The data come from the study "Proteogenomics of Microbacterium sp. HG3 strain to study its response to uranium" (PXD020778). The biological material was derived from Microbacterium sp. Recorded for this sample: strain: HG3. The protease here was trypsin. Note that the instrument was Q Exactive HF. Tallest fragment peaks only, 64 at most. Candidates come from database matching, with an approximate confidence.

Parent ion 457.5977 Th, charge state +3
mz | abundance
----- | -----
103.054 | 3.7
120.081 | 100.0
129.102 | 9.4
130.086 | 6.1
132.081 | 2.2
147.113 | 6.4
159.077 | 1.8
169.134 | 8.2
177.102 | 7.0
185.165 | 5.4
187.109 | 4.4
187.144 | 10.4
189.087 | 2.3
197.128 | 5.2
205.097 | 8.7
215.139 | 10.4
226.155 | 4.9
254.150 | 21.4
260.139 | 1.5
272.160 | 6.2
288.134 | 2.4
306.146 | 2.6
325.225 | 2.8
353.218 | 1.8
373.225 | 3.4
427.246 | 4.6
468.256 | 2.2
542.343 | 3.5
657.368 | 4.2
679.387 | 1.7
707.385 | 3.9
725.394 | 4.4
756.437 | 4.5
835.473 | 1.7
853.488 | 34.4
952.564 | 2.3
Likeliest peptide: FGTLVPVDRPAAK - secure, 99%
Modified residues: none; Calculated monoisotopic mass: 1369.7718 Da; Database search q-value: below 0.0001; Source protein: Trigger factor (tig, A0AAD3X5Z6); Protein positions: 154-166; Precursor neutral mass: 1369.771 Da; Order taken from the database: F1-G2, R9-A12
Annotation: 120.08 -> Imm-F | 129.10 -> y1-H2O | 130.09 -> y1-NH3 | 147.11 -> y1 | 159.08 -> int(GT) | 169.13 -> int(VP-CO) | 177.10 -> a2 | 187.14 -> int(TL-CO) | 197.13 -> int(VP) | 205.10 -> b2 | 215.14 -> int(TL) | 272.16 -> y3-NH3 | 288.13 -> b3-H2O | 306.15 -> b3 | 427.25 -> y8 2+ | 468.26 -> int(PVDR) | 542.34 -> y5 | 657.37 -> y6 | 756.44 -> y7 | 835.47 -> y8-H2O | 853.49 -> y8 | 952.56 -> y9